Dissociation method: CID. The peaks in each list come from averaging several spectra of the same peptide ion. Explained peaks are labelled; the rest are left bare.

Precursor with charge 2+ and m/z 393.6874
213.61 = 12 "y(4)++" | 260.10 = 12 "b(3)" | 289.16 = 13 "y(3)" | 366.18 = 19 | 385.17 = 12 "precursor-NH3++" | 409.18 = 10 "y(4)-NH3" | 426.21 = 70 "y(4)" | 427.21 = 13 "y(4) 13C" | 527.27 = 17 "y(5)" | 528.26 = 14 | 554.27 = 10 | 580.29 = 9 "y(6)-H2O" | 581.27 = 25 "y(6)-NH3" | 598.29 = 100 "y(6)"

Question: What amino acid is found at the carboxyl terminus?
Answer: R = arginine.

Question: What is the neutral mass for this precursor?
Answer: 785.360 Da = 2 × (m/z − 1.00728).

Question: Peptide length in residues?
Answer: The peptide has 8 residues.

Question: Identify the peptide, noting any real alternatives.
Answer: GMATHGGR - 0.99

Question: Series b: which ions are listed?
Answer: b3.